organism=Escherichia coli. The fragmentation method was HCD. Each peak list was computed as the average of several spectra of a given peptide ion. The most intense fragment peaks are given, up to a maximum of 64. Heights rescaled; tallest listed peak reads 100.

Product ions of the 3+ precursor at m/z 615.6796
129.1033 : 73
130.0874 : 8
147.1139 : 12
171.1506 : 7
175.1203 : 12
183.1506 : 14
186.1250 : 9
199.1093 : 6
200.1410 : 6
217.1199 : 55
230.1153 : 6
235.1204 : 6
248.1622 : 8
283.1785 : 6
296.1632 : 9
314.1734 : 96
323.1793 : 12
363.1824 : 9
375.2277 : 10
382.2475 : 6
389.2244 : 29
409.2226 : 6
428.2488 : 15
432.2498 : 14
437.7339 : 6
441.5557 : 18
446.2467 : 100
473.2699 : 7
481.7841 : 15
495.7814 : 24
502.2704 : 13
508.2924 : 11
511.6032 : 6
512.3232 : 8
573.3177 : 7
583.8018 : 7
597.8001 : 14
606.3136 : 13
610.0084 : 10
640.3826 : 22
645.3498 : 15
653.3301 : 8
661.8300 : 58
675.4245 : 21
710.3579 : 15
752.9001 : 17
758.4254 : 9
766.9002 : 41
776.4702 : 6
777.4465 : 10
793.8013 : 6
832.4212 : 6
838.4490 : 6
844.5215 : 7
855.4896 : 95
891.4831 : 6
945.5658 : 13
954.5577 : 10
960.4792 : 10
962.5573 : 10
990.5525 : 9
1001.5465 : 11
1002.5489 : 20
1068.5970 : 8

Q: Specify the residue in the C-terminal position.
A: Arginine, symbol R.

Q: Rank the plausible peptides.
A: RLIEQHNVPLHVAYR
Match confidence: 99%

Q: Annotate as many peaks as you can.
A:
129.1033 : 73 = unassigned
130.0874 : 8 = unassigned
147.1139 : 12 = unassigned
171.1506 : 7 = unassigned
175.1203 : 12 = y1
183.1506 : 14 = unassigned
186.1250 : 9 = unassigned
199.1093 : 6 = unassigned
200.1410 : 6 = unassigned
217.1199 : 55 = unassigned
230.1153 : 6 = unassigned
235.1204 : 6 = unassigned
248.1622 : 8 = unassigned
283.1785 : 6 = unassigned
296.1632 : 9 = unassigned
314.1734 : 96 = unassigned
323.1793 : 12 = y5(2+)
363.1824 : 9 = unassigned
375.2277 : 10 = unassigned
382.2475 : 6 = unassigned
389.2244 : 29 = b6(2+)
409.2226 : 6 = y3
428.2488 : 15 = y7(2+)
432.2498 : 14 = unassigned
437.7339 : 6 = b7-17(2+)
441.5557 : 18 = unassigned
446.2467 : 100 = b7(2+)
473.2699 : 7 = unassigned
481.7841 : 15 = unassigned
495.7814 : 24 = b8(2+)
502.2704 : 13 = unassigned
508.2924 : 11 = y4
511.6032 : 6 = unassigned
512.3232 : 8 = b4
573.3177 : 7 = unassigned
583.8018 : 7 = unassigned
597.8001 : 14 = unassigned
606.3136 : 13 = unassigned
610.0084 : 10 = parent-17(3+)
640.3826 : 22 = b5
645.3498 : 15 = y5
653.3301 : 8 = unassigned
661.8300 : 58 = unassigned
675.4245 : 21 = unassigned
710.3579 : 15 = unassigned
752.9001 : 17 = unassigned
758.4254 : 9 = unassigned
766.9002 : 41 = unassigned
776.4702 : 6 = unassigned
777.4465 : 10 = b6
793.8013 : 6 = unassigned
832.4212 : 6 = unassigned
838.4490 : 6 = unassigned
844.5215 : 7 = unassigned
855.4896 : 95 = y7
891.4831 : 6 = b7
945.5658 : 13 = unassigned
954.5577 : 10 = y8
960.4792 : 10 = unassigned
962.5573 : 10 = a8
990.5525 : 9 = b8
1001.5465 : 11 = unassigned
1002.5489 : 20 = unassigned
1068.5970 : 8 = y9